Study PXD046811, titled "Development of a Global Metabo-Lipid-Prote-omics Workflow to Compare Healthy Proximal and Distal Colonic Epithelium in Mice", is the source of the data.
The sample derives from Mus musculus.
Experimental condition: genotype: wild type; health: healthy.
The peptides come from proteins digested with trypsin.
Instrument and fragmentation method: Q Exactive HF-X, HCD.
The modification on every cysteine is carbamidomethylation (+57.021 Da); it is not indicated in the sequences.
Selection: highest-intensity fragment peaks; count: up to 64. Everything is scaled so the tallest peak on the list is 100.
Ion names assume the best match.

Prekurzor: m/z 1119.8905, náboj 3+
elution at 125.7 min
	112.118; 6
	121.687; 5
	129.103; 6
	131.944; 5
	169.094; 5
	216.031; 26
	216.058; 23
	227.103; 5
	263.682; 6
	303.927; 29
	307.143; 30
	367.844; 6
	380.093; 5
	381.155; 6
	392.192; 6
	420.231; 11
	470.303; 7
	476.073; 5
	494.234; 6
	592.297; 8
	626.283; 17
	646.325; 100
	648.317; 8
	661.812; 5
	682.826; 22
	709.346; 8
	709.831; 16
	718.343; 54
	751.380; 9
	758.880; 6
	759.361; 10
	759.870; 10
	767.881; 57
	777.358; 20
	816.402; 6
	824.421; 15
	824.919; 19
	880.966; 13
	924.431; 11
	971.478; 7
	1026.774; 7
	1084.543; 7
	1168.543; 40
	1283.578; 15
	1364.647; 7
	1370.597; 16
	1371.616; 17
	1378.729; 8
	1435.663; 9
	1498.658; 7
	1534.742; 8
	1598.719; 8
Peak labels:
- y2, 307.143
- y3, 420.231
- y5, 646.325
- y6, 777.358
- y7, 924.431
- y9, 1168.543
- y10, 1283.578
- y11, 1370.597
- y12, 1498.658
- b3, 381.155
- b4, 494.234
- b7, 751.380
- b11^2, 626.283
- b12, 1364.647
- b12^2, 682.826
- b13, 1435.663
- b13^2, 718.343
- b14, 1534.742
- b14^2, 767.881
- b15^2, 824.421
- b16^2, 880.966
- y1-H2O, 129.103
- y6-H2O, 759.361
- b13-H2O^2, 709.346
- b13-NH3^2, 709.831
- b14-H2O^2, 758.880
- int(PE), 227.103
- b15^2 iso1, 824.919
Best match: NHELSGLNQEELAVLLVQSDPFFMPEICK (0.99)
Modifications: only the fixed ones
Precursor mass error: +2.3 ppm
Source protein: Zinc finger CCCH-type antiviral protein 1 (Zc3hav1, Q3UPF5)
Location: 123-151
Organism: Mus musculus
Order not fixed by the main ion series: N1-E3, S5-L7, N8-E11, P21-F22, P25-E26, C28-K29